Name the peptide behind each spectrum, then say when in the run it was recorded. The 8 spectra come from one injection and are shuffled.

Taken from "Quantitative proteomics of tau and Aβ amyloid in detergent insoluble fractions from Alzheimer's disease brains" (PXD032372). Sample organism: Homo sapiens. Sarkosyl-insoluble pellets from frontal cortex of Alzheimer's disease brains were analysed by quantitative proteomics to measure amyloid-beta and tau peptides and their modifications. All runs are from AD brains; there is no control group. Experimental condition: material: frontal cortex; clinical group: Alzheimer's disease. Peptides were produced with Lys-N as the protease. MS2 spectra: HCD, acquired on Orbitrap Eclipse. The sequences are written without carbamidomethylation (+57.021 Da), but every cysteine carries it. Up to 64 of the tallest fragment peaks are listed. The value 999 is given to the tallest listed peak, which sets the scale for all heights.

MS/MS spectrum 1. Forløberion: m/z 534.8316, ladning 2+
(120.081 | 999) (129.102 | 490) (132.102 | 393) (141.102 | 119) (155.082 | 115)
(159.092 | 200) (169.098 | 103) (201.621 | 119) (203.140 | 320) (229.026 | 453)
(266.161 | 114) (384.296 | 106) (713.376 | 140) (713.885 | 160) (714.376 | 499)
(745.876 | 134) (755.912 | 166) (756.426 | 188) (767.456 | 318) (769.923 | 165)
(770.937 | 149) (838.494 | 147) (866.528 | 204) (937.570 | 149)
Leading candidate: KHILQFVAI
ID confidence: 0.99
Peak labels:
(120.081 | 999) [imm(F)] (129.102 | 490) [unassigned] (132.102 | 393) [y(1)] (141.102 | 119) [unassigned] (155.082 | 115) [unassigned]
(159.092 | 200) [unassigned] (169.098 | 103) [unassigned] (201.621 | 119) [unassigned] (203.140 | 320) [y(2)] (229.026 | 453) [unassigned]
(266.161 | 114) [b(2)] (384.296 | 106) [unassigned] (713.376 | 140) [unassigned] (713.885 | 160) [unassigned] (714.376 | 499) [unassigned]
(745.876 | 134) [unassigned] (755.912 | 166) [unassigned] (756.426 | 188) [unassigned] (767.456 | 318) [b(6)] (769.923 | 165) [unassigned]
(770.937 | 149) [unassigned] (838.494 | 147) [unassigned] (866.528 | 204) [b(7)] (937.570 | 149) [b(8)]
Elution time: 69.1 minutes

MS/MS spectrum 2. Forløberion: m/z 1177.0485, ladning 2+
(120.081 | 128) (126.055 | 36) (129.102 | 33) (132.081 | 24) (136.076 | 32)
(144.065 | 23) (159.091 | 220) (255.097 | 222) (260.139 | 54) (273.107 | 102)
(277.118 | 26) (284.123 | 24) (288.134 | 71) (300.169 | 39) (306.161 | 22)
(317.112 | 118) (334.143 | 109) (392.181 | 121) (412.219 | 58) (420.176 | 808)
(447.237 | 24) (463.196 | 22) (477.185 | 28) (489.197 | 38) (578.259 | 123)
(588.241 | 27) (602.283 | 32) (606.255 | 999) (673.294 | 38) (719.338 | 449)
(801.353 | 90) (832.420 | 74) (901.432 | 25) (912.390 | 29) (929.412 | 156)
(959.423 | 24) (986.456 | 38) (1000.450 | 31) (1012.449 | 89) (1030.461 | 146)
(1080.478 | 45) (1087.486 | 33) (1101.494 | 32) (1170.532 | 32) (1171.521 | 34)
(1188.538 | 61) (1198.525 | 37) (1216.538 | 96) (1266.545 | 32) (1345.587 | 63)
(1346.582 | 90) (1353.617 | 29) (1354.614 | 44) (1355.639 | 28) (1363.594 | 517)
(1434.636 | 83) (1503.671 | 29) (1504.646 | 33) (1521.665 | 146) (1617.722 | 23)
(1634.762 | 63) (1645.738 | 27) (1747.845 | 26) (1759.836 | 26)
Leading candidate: (ac)-TEFWLISAPGEKTCQQTWE
ID confidence: 0.99
Peak labels:
(120.081 | 128) [imm(F)] (126.055 | 36) [unassigned] (129.102 | 33) [unassigned] (132.081 | 24) [unassigned] (136.076 | 32) [unassigned]
(144.065 | 23) [b(1)] (159.091 | 220) [imm(W)] (255.097 | 222) [b(2)-H2O] (260.139 | 54) [internal TW-CO] (273.107 | 102) [b(2)]
(277.118 | 26) [internal EF] (284.123 | 24) [internal PGE] (288.134 | 71) [internal TW] (300.169 | 39) [internal WL] (306.161 | 22) [unassigned]
(317.112 | 118) [unassigned] (334.143 | 109) [y(2)] (392.181 | 121) [a(3)] (412.219 | 58) [internal PGEK] (420.176 | 808) [b(3)]
(447.237 | 24) [internal FWL] (463.196 | 22) [internal EFW] (477.185 | 28) [unassigned] (489.197 | 38) [unassigned] (578.259 | 123) [a(4)]
(588.241 | 27) [b(4)-H2O] (602.283 | 32) [unassigned] (606.255 | 999) [b(4)] (673.294 | 38) [y(5)-H2O] (719.338 | 449) [b(5)]
(801.353 | 90) [unassigned] (832.420 | 74) [b(6)] (901.432 | 25) [b(7)-H2O] (912.390 | 29) [unassigned] (929.412 | 156) [unassigned]
(959.423 | 24) [unassigned] (986.456 | 38) [unassigned] (1000.450 | 31) [unassigned] (1012.449 | 89) [unassigned] (1030.461 | 146) [unassigned]
(1080.478 | 45) [y(8)] (1087.486 | 33) [unassigned] (1101.494 | 32) [unassigned] (1170.532 | 32) [unassigned] (1171.521 | 34) [unassigned]
(1188.538 | 61) [unassigned] (1198.525 | 37) [unassigned] (1216.538 | 96) [unassigned] (1266.545 | 32) [y(10)] (1345.587 | 63) [y(11)-H2O]
(1346.582 | 90) [y(11)-NH3] (1353.617 | 29) [unassigned] (1354.614 | 44) [unassigned] (1355.639 | 28) [unassigned] (1363.594 | 517) [y(11)]
(1434.636 | 83) [y(12)] (1503.671 | 29) [y(13)-H2O] (1504.646 | 33) [y(13)-NH3] (1521.665 | 146) [y(13)] (1617.722 | 23) [y(14)-NH3]
(1634.762 | 63) [y(14)] (1645.738 | 27) [b(14)-NH3] (1747.845 | 26) [y(15)] (1759.836 | 26) [unassigned]
Elution time: 108.4 minutes

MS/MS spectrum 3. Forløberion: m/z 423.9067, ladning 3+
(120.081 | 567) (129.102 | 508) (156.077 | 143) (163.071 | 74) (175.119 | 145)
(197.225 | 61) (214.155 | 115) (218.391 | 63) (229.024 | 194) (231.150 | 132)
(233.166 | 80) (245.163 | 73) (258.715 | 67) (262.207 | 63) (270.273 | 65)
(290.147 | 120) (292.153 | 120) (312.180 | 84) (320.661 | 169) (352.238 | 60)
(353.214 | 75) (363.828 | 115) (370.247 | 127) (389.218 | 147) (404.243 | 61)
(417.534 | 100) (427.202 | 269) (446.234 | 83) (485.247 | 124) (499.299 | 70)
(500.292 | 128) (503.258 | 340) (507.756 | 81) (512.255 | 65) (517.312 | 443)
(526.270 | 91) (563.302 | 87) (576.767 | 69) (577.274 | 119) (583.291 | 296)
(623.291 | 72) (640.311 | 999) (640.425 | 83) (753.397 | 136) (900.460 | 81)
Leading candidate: KQLFLGGVDRH
ID confidence: 0.99
Peak labels:
(120.081 | 567) [b(2)-H2O++] (129.102 | 508) [unassigned] (156.077 | 143) [y(1)] (163.071 | 74) [unassigned] (175.119 | 145) [unassigned]
(197.225 | 61) [unassigned] (214.155 | 115) [unassigned] (218.391 | 63) [unassigned] (229.024 | 194) [unassigned] (231.150 | 132) [unassigned]
(233.166 | 80) [unassigned] (245.163 | 73) [unassigned] (258.715 | 67) [unassigned] (262.207 | 63) [unassigned] (270.273 | 65) [unassigned]
(290.147 | 120) [unassigned] (292.153 | 120) [y(5)++] (312.180 | 84) [y(2)] (320.661 | 169) [y(6)++] (352.238 | 60) [b(3)-H2O]
(353.214 | 75) [b(3)-NH3] (363.828 | 115) [unassigned] (370.247 | 127) [b(3)] (389.218 | 147) [internal QLF] (404.243 | 61) [unassigned]
(417.534 | 100) [unassigned] (427.202 | 269) [y(3)] (446.234 | 83) [unassigned] (485.247 | 124) [unassigned] (499.299 | 70) [b(4)-H2O]
(500.292 | 128) [b(4)-NH3] (503.258 | 340) [unassigned] (507.756 | 81) [unassigned] (512.255 | 65) [unassigned] (517.312 | 443) [b(4)]
(526.270 | 91) [y(4)] (563.302 | 87) [unassigned] (576.767 | 69) [unassigned] (577.274 | 119) [unassigned] (583.291 | 296) [y(5)]
(623.291 | 72) [y(6)-NH3] (640.311 | 999) [y(6)] (640.425 | 83) [unassigned] (753.397 | 136) [y(7)] (900.460 | 81) [y(8)]
Elution time: 34.6 minutes

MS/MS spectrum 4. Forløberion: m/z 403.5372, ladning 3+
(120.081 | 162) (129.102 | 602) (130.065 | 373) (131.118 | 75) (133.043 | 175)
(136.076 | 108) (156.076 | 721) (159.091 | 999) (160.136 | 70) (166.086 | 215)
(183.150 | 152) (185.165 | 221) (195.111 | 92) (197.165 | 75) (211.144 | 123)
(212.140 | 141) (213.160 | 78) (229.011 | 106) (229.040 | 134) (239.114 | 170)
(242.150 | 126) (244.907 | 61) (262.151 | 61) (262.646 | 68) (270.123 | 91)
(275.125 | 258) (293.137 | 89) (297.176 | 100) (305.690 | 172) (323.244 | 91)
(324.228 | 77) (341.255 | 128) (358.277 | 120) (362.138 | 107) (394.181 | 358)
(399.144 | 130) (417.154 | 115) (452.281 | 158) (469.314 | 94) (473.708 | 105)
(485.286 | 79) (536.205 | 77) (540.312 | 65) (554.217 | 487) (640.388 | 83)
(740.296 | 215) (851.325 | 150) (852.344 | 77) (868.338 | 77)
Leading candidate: KVIQWCTHH
ID confidence: 0.99
Peak labels:
(120.081 | 162) [unassigned] (129.102 | 602) [unassigned] (130.065 | 373) [unassigned] (131.118 | 75) [unassigned] (133.043 | 175) [imm(C(cam))]
(136.076 | 108) [unassigned] (156.076 | 721) [y(1)] (159.091 | 999) [imm(W)] (160.136 | 70) [unassigned] (166.086 | 215) [unassigned]
(183.150 | 152) [unassigned] (185.165 | 221) [internal VI-CO] (195.111 | 92) [unassigned] (197.165 | 75) [unassigned] (211.144 | 123) [b(2)-NH3]
(212.140 | 141) [unassigned] (213.160 | 78) [internal VI] (229.011 | 106) [unassigned] (229.040 | 134) [unassigned] (239.114 | 170) [internal TH]
(242.150 | 126) [internal IQ] (244.907 | 61) [unassigned] (262.151 | 61) [unassigned] (262.646 | 68) [unassigned] (270.123 | 91) [unassigned]
(275.125 | 258) [y(2)-H2O] (293.137 | 89) [y(2)] (297.176 | 100) [unassigned] (305.690 | 172) [unassigned] (323.244 | 91) [b(3)-H2O]
(324.228 | 77) [b(3)-NH3] (341.255 | 128) [b(3)] (358.277 | 120) [unassigned] (362.138 | 107) [unassigned] (394.181 | 358) [y(3)]
(399.144 | 130) [internal CTH] (417.154 | 115) [unassigned] (452.281 | 158) [b(4)-NH3] (469.314 | 94) [b(4)] (473.708 | 105) [unassigned]
(485.286 | 79) [unassigned] (536.205 | 77) [y(4)-H2O] (540.312 | 65) [unassigned] (554.217 | 487) [y(4)] (640.388 | 83) [unassigned]
(740.296 | 215) [y(5)] (851.325 | 150) [y(6)-NH3] (852.344 | 77) [unassigned] (868.338 | 77) [y(6)]
Elution time: 24.6 minutes

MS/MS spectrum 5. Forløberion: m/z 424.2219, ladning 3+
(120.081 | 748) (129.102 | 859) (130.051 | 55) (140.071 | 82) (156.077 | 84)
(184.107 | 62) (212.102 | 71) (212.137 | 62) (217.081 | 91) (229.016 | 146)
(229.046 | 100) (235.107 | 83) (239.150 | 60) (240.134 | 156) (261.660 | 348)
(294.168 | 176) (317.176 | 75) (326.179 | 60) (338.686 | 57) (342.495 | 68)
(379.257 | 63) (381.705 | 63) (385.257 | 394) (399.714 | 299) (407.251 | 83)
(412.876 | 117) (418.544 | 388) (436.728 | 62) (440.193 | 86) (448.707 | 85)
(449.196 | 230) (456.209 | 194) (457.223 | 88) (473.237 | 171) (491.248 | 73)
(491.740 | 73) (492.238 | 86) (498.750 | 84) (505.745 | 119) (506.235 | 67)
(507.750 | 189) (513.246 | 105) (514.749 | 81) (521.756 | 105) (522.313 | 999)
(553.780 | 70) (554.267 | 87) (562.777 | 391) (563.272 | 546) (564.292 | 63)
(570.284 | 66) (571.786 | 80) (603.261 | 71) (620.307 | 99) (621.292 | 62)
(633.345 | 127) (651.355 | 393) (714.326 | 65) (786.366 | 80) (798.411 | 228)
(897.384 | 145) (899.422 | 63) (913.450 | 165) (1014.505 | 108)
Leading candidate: KQTDFEHRIP
ID confidence: 0.99
Peak labels:
(120.081 | 748) [b(2)-H2O++] (129.102 | 859) [unassigned] (130.051 | 55) [unassigned] (140.071 | 82) [unassigned] (156.077 | 84) [unassigned]
(184.107 | 62) [unassigned] (212.102 | 71) [unassigned] (212.137 | 62) [unassigned] (217.081 | 91) [internal TD] (229.016 | 146) [unassigned]
(229.046 | 100) [unassigned] (235.107 | 83) [unassigned] (239.150 | 60) [b(2)-H2O] (240.134 | 156) [b(2)-NH3] (261.660 | 348) [y(4)++]
(294.168 | 176) [internal HR] (317.176 | 75) [y(5)-H2O++] (326.179 | 60) [y(5)++] (338.686 | 57) [unassigned] (342.495 | 68) [unassigned]
(379.257 | 63) [unassigned] (381.705 | 63) [unassigned] (385.257 | 394) [y(3)] (399.714 | 299) [y(6)++] (407.251 | 83) [internal HRI]
(412.876 | 117) [unassigned] (418.544 | 388) [p-NH3+++] (436.728 | 62) [unassigned] (440.193 | 86) [unassigned] (448.707 | 85) [unassigned]
(449.196 | 230) [unassigned] (456.209 | 194) [b(4)-NH3] (457.223 | 88) [y(7)++] (473.237 | 171) [b(4)] (491.248 | 73) [unassigned]
(491.740 | 73) [unassigned] (492.238 | 86) [unassigned] (498.750 | 84) [y(8)-H2O++] (505.745 | 119) [unassigned] (506.235 | 67) [unassigned]
(507.750 | 189) [y(8)++] (513.246 | 105) [b(8)-NH3++] (514.749 | 81) [unassigned] (521.756 | 105) [b(8)++] (522.313 | 999) [y(4)]
(553.780 | 70) [unassigned] (554.267 | 87) [unassigned] (562.777 | 391) [y(9)-H2O++] (563.272 | 546) [y(9)-NH3++] (564.292 | 63) [unassigned]
(570.284 | 66) [unassigned] (571.786 | 80) [y(9)++] (603.261 | 71) [unassigned] (620.307 | 99) [b(5)] (621.292 | 62) [unassigned]
(633.345 | 127) [y(5)-H2O] (651.355 | 393) [y(5)] (714.326 | 65) [unassigned] (786.366 | 80) [unassigned] (798.411 | 228) [y(6)]
(897.384 | 145) [unassigned] (899.422 | 63) [unassigned] (913.450 | 165) [y(7)] (1014.505 | 108) [y(8)]
Elution time: 29.3 minutes

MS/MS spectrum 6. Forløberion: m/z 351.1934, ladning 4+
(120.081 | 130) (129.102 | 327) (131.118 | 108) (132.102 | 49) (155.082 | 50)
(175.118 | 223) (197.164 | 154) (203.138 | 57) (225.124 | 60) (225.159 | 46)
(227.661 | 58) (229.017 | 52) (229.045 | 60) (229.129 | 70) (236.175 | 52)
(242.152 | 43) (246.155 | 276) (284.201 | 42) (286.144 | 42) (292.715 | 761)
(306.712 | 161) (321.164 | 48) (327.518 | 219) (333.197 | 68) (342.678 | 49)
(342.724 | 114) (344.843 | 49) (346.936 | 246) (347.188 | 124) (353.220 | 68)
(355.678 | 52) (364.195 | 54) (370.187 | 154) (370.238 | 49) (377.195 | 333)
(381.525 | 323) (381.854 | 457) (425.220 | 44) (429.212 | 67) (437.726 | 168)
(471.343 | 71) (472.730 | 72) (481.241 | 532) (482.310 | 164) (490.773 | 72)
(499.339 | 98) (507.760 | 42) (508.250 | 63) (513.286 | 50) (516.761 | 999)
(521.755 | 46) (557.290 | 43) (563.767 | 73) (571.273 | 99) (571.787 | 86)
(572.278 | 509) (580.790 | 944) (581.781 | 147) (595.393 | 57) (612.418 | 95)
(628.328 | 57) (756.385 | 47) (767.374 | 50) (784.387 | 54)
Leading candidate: KIQASFRGHMAR
ID confidence: 0.99
Peak labels:
(120.081 | 130) [imm(F)] (129.102 | 327) [unassigned] (131.118 | 108) [unassigned] (132.102 | 49) [unassigned] (155.082 | 50) [unassigned]
(175.118 | 223) [y(1)] (197.164 | 154) [unassigned] (203.138 | 57) [unassigned] (225.124 | 60) [unassigned] (225.159 | 46) [b(2)-NH3]
(227.661 | 58) [unassigned] (229.017 | 52) [unassigned] (229.045 | 60) [unassigned] (229.129 | 70) [y(2)-NH3] (236.175 | 52) [unassigned]
(242.152 | 43) [unassigned] (246.155 | 276) [y(2)] (284.201 | 42) [unassigned] (286.144 | 42) [y(5)++] (292.715 | 761) [unassigned]
(306.712 | 161) [unassigned] (321.164 | 48) [y(8)+++] (327.518 | 219) [unassigned] (333.197 | 68) [unassigned] (342.678 | 49) [unassigned]
(342.724 | 114) [unassigned] (344.843 | 49) [y(9)+++] (346.936 | 246) [p-NH3++++] (347.188 | 124) [p-NH3++++ isotope] (353.220 | 68) [b(3)-NH3]
(355.678 | 52) [y(6)-NH3++] (364.195 | 54) [y(6)++] (370.187 | 154) [unassigned] (370.238 | 49) [b(3)] (377.195 | 333) [y(3)]
(381.525 | 323) [unassigned] (381.854 | 457) [unassigned] (425.220 | 44) [y(11)+++] (429.212 | 67) [y(7)-NH3++] (437.726 | 168) [y(7)++]
(471.343 | 71) [unassigned] (472.730 | 72) [y(8)-NH3++] (481.241 | 532) [y(8)++] (482.310 | 164) [unassigned] (490.773 | 72) [unassigned]
(499.339 | 98) [unassigned] (507.760 | 42) [y(9)-H2O++] (508.250 | 63) [y(9)-NH3++] (513.286 | 50) [b(9)++] (516.761 | 999) [y(9)++]
(521.755 | 46) [unassigned] (557.290 | 43) [unassigned] (563.767 | 73) [unassigned] (571.273 | 99) [y(5)] (571.787 | 86) [y(10)-H2O++]
(572.278 | 509) [y(10)-NH3++] (580.790 | 944) [y(10)++] (581.781 | 147) [unassigned] (595.393 | 57) [unassigned] (612.418 | 95) [unassigned]
(628.328 | 57) [y(11)-H2O++] (756.385 | 47) [unassigned] (767.374 | 50) [unassigned] (784.387 | 54) [unassigned]
Elution time: 22.0 minutes

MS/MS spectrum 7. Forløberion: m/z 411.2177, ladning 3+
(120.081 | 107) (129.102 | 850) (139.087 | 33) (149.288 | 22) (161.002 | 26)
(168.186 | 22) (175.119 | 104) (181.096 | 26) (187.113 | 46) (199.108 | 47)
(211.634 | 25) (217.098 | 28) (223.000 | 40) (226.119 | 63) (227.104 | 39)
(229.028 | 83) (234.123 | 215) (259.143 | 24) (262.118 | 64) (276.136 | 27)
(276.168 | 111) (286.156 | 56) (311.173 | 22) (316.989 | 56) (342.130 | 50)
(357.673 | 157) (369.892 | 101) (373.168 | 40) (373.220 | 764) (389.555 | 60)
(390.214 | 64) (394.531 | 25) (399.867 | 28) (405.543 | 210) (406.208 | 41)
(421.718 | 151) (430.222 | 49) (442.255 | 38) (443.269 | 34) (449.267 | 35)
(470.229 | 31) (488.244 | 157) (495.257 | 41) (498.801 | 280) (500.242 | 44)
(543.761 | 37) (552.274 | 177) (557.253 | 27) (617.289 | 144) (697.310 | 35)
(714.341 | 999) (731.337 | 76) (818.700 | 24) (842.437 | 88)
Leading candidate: KNFKPEDPTR
ID confidence: 0.99
Peak labels:
(120.081 | 107) [imm(F)] (129.102 | 850) [unassigned] (139.087 | 33) [unassigned] (149.288 | 22) [unassigned] (161.002 | 26) [unassigned]
(168.186 | 22) [unassigned] (175.119 | 104) [y(1)] (181.096 | 26) [internal PT-H2O] (187.113 | 46) [y(3)++] (199.108 | 47) [internal PT]
(211.634 | 25) [unassigned] (217.098 | 28) [unassigned] (223.000 | 40) [unassigned] (226.119 | 63) [b(2)-NH3] (227.104 | 39) [internal PE]
(229.028 | 83) [unassigned] (234.123 | 215) [internal NF-CO] (259.143 | 24) [y(2)-NH3] (262.118 | 64) [internal NF] (276.136 | 27) [unassigned]
(276.168 | 111) [y(2)] (286.156 | 56) [unassigned] (311.173 | 22) [unassigned] (316.989 | 56) [unassigned] (342.130 | 50) [internal PED]
(357.673 | 157) [y(6)++] (369.892 | 101) [unassigned] (373.168 | 40) [unassigned] (373.220 | 764) [y(3)] (389.555 | 60) [unassigned]
(390.214 | 64) [b(3)] (394.531 | 25) [unassigned] (399.867 | 28) [unassigned] (405.543 | 210) [p-NH3+++] (406.208 | 41) [unassigned]
(421.718 | 151) [y(7)++] (430.222 | 49) [b(7)++] (442.255 | 38) [unassigned] (443.269 | 34) [unassigned] (449.267 | 35) [unassigned]
(470.229 | 31) [y(4)-H2O] (488.244 | 157) [y(4)] (495.257 | 41) [y(8)++] (498.801 | 280) [unassigned] (500.242 | 44) [unassigned]
(543.761 | 37) [y(9)-NH3++] (552.274 | 177) [y(9)++] (557.253 | 27) [unassigned] (617.289 | 144) [y(5)] (697.310 | 35) [y(6)-NH3]
(714.341 | 999) [y(6)] (731.337 | 76) [unassigned] (818.700 | 24) [unassigned] (842.437 | 88) [y(7)]
Elution time: 20.0 minutes

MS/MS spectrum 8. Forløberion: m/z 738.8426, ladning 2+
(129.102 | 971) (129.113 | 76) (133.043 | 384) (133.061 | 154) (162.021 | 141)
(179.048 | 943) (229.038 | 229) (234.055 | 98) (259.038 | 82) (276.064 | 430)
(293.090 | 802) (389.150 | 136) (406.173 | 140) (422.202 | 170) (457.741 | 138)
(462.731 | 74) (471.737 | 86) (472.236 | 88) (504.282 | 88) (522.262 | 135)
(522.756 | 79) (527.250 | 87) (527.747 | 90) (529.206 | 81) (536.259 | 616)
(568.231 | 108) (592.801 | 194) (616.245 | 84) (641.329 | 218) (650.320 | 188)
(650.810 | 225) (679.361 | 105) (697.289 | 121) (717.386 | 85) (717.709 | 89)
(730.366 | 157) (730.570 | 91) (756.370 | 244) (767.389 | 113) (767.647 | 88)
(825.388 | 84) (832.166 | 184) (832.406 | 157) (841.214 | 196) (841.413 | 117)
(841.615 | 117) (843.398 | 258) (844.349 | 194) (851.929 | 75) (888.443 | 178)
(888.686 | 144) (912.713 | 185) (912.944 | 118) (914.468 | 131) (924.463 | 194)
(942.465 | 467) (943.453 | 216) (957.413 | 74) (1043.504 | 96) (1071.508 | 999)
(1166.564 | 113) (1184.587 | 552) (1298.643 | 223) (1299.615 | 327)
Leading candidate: KVFEHDSVELNC
ID confidence: 0.99
Peak labels:
(129.102 | 971) [unassigned] (129.113 | 76) [unassigned] (133.043 | 384) [imm(C(cam))] (133.061 | 154) [unassigned] (162.021 | 141) [unassigned]
(179.048 | 943) [y(1)] (229.038 | 229) [unassigned] (234.055 | 98) [unassigned] (259.038 | 82) [unassigned] (276.064 | 430) [y(2)-NH3]
(293.090 | 802) [y(2)] (389.150 | 136) [y(3)-NH3] (406.173 | 140) [y(3)] (422.202 | 170) [b(7)++] (457.741 | 138) [unassigned]
(462.731 | 74) [b(8)-H2O++] (471.737 | 86) [b(8)++] (472.236 | 88) [b(8)++ isotope] (504.282 | 88) [b(4)] (522.262 | 135) [unassigned]
(522.756 | 79) [unassigned] (527.250 | 87) [b(9)-H2O++] (527.747 | 90) [b(9)-NH3++] (529.206 | 81) [internal FEHD] (536.259 | 616) [b(9)++]
(568.231 | 108) [unassigned] (592.801 | 194) [b(10)++] (616.245 | 84) [unassigned] (641.329 | 218) [unassigned] (650.320 | 188) [unassigned]
(650.810 | 225) [unassigned] (679.361 | 105) [unassigned] (697.289 | 121) [unassigned] (717.386 | 85) [unassigned] (717.709 | 89) [unassigned]
(730.366 | 157) [unassigned] (730.570 | 91) [unassigned] (756.370 | 244) [b(6)] (767.389 | 113) [unassigned] (767.647 | 88) [unassigned]
(825.388 | 84) [b(7)-H2O] (832.166 | 184) [unassigned] (832.406 | 157) [unassigned] (841.214 | 196) [unassigned] (841.413 | 117) [unassigned]
(841.615 | 117) [unassigned] (843.398 | 258) [b(7)] (844.349 | 194) [unassigned] (851.929 | 75) [unassigned] (888.443 | 178) [unassigned]
(888.686 | 144) [unassigned] (912.713 | 185) [unassigned] (912.944 | 118) [unassigned] (914.468 | 131) [a(8)] (924.463 | 194) [b(8)-H2O]
(942.465 | 467) [b(8)] (943.453 | 216) [unassigned] (957.413 | 74) [unassigned] (1043.504 | 96) [unassigned] (1071.508 | 999) [b(9)]
(1166.564 | 113) [unassigned] (1184.587 | 552) [b(10)] (1298.643 | 223) [b(11)] (1299.615 | 327) [unassigned]
Elution time: 43.0 minutes